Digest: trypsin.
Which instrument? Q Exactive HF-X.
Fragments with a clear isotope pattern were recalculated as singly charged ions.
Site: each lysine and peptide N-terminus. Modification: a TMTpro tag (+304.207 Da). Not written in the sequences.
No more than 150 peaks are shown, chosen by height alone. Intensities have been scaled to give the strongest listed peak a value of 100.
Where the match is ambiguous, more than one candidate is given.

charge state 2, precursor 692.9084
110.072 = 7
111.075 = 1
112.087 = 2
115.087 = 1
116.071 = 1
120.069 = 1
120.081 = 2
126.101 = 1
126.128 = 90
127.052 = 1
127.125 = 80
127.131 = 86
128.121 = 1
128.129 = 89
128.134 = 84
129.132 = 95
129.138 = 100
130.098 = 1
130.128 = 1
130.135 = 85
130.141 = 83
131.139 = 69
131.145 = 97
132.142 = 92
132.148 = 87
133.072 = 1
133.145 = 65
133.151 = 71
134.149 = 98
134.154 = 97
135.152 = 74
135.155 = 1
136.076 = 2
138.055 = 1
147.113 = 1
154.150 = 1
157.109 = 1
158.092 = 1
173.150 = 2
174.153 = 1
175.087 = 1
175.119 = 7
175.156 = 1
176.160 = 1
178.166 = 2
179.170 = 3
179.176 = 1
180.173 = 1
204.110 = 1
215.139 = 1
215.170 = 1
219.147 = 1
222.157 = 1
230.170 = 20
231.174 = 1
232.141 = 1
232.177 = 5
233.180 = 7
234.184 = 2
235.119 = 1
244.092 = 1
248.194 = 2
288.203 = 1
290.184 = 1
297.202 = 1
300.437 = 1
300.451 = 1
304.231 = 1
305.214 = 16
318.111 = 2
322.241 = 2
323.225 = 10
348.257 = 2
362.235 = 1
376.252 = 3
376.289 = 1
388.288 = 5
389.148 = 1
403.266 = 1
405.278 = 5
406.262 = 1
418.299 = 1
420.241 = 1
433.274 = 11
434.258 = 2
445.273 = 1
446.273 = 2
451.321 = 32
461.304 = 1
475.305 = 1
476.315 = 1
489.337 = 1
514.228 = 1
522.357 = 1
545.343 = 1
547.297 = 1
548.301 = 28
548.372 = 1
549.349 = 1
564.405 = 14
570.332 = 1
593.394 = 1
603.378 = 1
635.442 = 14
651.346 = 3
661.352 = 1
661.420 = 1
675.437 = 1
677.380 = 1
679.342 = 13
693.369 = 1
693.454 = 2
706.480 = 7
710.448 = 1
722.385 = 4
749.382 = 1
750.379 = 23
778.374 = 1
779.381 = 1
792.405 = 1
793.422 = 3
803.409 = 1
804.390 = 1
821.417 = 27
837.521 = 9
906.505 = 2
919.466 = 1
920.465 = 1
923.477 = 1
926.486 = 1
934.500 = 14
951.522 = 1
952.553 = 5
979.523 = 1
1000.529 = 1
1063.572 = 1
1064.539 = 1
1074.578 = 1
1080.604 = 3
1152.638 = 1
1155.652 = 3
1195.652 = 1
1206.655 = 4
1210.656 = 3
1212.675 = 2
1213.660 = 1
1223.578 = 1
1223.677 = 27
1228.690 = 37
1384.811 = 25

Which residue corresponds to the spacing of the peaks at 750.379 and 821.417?
The interval measures 71.038 and matches alanine (A), residue mass 71.037.

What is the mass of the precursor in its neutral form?
1383.802 Da. Working: subtract the proton mass 1.00728 from the m/z, then multiply by 2.

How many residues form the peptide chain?
Length: 7 residues.

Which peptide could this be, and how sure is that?
QDMAALK (prob. 99%)

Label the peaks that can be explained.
[(129.138, "reporter"), (134.149, "reporter"), (131.145, "reporter"), (134.154, "reporter"), (129.132, "reporter"), (132.142, "reporter"), (126.128, "reporter"), (128.129, "reporter"), (132.148, "reporter"), (127.131, "reporter"), (130.135, "reporter"), (128.134, "reporter"), (130.141, "reporter"), (127.125, "reporter"), (135.152, "reporter"), (133.151, "reporter"), (131.139, "reporter"), (133.145, "reporter"), (451.321, "y1+"), (548.301, "b2+"), (821.417, "b5+"), (1384.811, "prec+"), (750.379, "b4+"), (305.214, "whole tag"), (564.405, "y2+"), (934.500, "b6+"), (635.442, "y3+"), (679.342, "b3+"), (433.274, "b1+"), (837.521, "y5+"), (706.480, "y4+"), (405.278, "a1+"), (952.553, "y6+"), (722.385, "a4+"), (793.422, "a5+"), (651.346, "a3+"), (906.505, "a6+"), (318.111, "int. DMA"), (389.148, "int. DMAA"), (135.155, "reporter"), (128.121, "reporter"), (804.390, "b5-NH3+"), (803.409, "b5-H2O+"), (130.128, "reporter")]

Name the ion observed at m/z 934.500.
For m/z 934.500, the assignment is b6+: the first 6 residues (QDMAAL), charge 1+.

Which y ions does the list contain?
y1, y2, y3, y4, y5 and y6.